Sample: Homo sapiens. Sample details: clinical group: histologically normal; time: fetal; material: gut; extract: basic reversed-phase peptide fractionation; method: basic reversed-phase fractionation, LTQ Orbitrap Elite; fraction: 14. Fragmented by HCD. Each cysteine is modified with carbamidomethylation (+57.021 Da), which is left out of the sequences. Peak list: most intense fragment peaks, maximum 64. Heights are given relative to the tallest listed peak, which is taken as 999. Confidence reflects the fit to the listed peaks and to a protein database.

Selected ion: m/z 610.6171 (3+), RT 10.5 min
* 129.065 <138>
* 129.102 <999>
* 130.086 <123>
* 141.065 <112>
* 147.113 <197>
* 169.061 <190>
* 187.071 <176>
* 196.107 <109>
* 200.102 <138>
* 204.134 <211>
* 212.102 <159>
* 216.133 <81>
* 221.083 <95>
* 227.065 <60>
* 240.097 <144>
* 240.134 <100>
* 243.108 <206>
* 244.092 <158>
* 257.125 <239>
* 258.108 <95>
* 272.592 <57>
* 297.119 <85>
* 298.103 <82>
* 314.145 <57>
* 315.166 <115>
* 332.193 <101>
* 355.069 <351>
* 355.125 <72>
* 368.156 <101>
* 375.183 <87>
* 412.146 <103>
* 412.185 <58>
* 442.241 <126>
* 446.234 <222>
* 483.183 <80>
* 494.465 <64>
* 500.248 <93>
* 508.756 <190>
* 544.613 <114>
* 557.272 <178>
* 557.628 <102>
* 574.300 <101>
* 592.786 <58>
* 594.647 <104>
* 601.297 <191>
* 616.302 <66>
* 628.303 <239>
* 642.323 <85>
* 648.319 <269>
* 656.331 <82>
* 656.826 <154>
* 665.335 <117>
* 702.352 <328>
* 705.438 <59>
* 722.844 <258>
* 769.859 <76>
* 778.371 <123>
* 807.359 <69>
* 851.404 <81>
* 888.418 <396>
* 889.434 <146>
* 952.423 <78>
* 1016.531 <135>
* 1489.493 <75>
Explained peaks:
  147.11 y1 +K
  204.13 y2 +G
  332.19 y3 +Q
  446.23 y4 +N
  574.30 y5 +Q
  702.35 y7 +GA
  888.42 y9 +GE
  508.76 y10 2+ +K
  601.30 y12 2+ +GQ
  665.34 y13 2+ +Q
  722.84 y14 2+ +N[Deamidated]
  187.07 b2 +EG
  258.11 b3 +A
  129.10 y1-H2O
  130.09 y1-NH3
  315.17 y3-NH3
  557.27 y5-NH3
  628.30 y6-NH3
  500.25 y10-NH3 2+
  592.79 y12-NH3 2+
  656.33 y13-H2O 2+
  656.83 y13-NH3 2+
  169.06 b2-H2O
  240.10 b3-H2O
  368.16 b4-H2O
  483.18 b5-H2O
  129.07 internal-GA
  200.10 internal-AQ
  243.11 internal-QN
  244.09 internal-QN[Deamidated]
  257.13 internal-GAQ
  314.15 internal-QGQ
  442.24 internal-QGQK
Interpretation: EGAQN[Deamidated]QGQKGEGAQNQGK
Conf.: 0.90
Close rivals: EGAQNQ[Deamidated]GQKGEGAQNQGK [0.10]
Positional isomers that this scan does not fully resolve.
Mods: deamidation on N5; Calculated monoisotopic mass: 1828.8300 Da; Precursor error: -0.3 ppm; Cleavages seen: 13 of 17; Protein: Ribosome-binding protein 1 (RRBP1, Q9P2E9); Organism: Homo sapiens; Order not shown by the fragments: E1-G2, G7-Q8, G10-E11, G12-A13